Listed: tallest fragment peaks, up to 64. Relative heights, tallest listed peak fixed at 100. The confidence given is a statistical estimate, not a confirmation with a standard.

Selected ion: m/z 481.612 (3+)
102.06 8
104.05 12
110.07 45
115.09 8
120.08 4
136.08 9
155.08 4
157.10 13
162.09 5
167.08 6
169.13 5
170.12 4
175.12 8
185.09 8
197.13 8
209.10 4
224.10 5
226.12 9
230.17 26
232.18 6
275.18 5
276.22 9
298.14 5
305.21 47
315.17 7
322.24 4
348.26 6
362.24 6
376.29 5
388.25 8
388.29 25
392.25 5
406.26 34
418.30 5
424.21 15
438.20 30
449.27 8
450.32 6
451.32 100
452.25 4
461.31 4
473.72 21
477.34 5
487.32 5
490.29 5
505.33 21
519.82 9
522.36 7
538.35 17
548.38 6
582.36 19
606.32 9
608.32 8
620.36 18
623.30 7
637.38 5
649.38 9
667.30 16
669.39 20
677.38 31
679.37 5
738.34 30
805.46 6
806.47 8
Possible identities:
1. (tmtpro)-TVDGPSMK(tmtpro): 0.99
Mods: a TMTpro tag on the N-terminus and a TMTpro tag on K8; Formula: C50[13C]14H109N11[15N]4O19S; Intensity explained: 40%; Bond coverage: 7 of 7; Order not fixed by the main ion series: none
Annotation:
451.32,y1
582.36,y2
669.39,y3
406.26,b1
505.33,b2
620.36,b3
677.38,b4
805.46,y5-H2O
487.32,b2-H2O
477.34,a2
649.38,a4
104.05,Imm-M
305.21,whole tag

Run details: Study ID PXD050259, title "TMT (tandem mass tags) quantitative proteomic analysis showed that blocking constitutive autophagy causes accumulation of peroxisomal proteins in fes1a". Sample from Arabidopsis thaliana. Sample details: material: seedlings; medium: MS solid medium. The digest was prepared with trypsin. Instrument: Q Exactive HF; fragmentation: HCD.